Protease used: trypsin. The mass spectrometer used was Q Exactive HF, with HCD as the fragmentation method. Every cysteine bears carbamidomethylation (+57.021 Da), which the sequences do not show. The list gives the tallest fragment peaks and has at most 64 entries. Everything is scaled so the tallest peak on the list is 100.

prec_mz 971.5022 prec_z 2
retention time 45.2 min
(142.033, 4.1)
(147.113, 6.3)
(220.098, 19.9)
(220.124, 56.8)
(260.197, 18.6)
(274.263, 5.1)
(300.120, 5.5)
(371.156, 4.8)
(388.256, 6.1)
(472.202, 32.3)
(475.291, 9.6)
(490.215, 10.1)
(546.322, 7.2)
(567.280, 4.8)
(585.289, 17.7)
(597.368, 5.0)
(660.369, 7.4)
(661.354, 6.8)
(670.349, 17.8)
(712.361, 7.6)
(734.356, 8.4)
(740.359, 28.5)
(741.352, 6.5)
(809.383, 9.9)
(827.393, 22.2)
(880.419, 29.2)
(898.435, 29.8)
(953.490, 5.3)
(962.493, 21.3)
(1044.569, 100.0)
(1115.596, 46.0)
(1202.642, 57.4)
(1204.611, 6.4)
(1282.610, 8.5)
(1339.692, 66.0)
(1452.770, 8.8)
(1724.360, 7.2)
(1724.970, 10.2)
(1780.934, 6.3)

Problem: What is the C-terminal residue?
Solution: That is lysine (K).

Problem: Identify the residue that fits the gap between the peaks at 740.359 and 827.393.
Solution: That is a gap of 87.034, so it matches serine (S) (residue mass 87.032).

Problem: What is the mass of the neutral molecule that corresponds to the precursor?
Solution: Taking the proton mass 1.00728 off the m/z and then multiplying by 2 gives 1940.990 Da.

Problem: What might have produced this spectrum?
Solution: DTTATLHSAPTSVNASGAIK
Match confidence: 99%

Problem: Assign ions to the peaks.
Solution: y1+ at 147.113; y2+ at 260.197; b3-H2O+ at 300.120; b4-H2O+ at 371.156; y4+ at 388.256; b5-H2O+ at 472.202; y5+ at 475.291; b5+ at 490.215; y6+ at 546.322; b6-H2O+ at 585.289; y7+ at 660.369; y14-H2O++ at 661.354; y14++ at 670.349; a7+ at 712.361; b15++ at 734.356; b7+ at 740.359; b8-H2O+ at 809.383; b8+ at 827.393; b9-H2O+ at 880.419; b9+ at 898.435; prec-H2O++ at 962.493; y11+ at 1044.569; y12+ at 1115.596; y13+ at 1202.642; b13+ at 1282.610; y14+ at 1339.692; y15+ at 1452.770

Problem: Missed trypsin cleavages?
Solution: None were missed.

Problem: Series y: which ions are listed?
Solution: y1, y2, y4, y5, y6, y7, y11, y12, y13, y14 and y15.